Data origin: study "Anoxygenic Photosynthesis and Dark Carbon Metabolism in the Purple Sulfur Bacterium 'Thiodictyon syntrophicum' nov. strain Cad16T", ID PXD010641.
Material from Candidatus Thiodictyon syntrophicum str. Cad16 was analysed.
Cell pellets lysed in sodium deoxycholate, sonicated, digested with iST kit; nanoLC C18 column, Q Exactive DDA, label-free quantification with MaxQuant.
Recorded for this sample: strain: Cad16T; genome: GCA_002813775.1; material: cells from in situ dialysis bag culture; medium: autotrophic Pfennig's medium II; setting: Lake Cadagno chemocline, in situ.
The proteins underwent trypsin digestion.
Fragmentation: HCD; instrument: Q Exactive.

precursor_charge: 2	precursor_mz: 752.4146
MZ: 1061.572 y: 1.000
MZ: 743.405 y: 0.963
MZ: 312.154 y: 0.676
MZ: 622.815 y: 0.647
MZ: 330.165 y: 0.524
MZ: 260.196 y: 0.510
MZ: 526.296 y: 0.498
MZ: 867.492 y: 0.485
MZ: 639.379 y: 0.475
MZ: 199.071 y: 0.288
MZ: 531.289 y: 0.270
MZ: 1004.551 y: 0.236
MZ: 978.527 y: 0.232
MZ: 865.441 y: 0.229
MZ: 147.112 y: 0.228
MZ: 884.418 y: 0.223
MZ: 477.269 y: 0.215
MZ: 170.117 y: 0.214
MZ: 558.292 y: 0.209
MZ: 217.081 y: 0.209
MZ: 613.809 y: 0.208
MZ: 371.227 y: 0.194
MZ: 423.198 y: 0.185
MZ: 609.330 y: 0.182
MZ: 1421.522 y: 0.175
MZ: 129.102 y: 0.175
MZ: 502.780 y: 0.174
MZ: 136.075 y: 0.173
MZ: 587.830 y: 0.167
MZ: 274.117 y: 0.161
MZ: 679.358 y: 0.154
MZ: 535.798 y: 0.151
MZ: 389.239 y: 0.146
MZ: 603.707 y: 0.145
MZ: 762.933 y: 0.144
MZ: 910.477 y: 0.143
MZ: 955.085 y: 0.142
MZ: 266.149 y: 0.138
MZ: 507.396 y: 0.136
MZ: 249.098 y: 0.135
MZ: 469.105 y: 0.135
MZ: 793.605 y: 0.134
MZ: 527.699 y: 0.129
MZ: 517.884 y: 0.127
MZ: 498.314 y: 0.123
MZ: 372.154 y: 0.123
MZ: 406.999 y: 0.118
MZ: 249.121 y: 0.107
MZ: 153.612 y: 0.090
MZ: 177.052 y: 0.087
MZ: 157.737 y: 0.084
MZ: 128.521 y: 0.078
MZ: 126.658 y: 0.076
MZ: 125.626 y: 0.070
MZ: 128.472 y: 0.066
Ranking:
1. ESLLGHIDIHELK 99%
Mods: none; Chemical formula: C67H110N18O21; Theoretical neutral mass: 1502.8093 Da; Mass error: +3.6 ppm; Backbone bonds with an ion: 10 of 12; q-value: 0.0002; From protein: Fumarate hydratase class I (THSYN_24360, A0A2K8UDV4); Position in protein: 206-218; Neutral mass: 1502.815 Da; Order not fixed by the main ion series: E1-S2, I7-D8
Peak labels: y9 = 1061.572 | precursor-H2O(2+) = 743.405 | b3-H2O = 312.154 | b11(2+) = 622.815 | b3 = 330.165 | y2 = 260.196 | y4 = 526.296 | y7 = 867.492 | y5 = 639.379 | b2-H2O = 199.071 | y9(2+) = 531.289 | y8 = 1004.551 | b9 = 978.527 | b8 = 865.441 | y1 = 147.112 | b10(2+) = 558.292 | b2 = 217.081 | b11-H2O(2+) = 613.809 | y3-H2O = 371.227 | int GHID = 423.198 | y1-H2O = 129.102 | y8(2+) = 502.780 | y10(2+) = 587.830 | b12(2+) = 679.358 | y3 = 389.239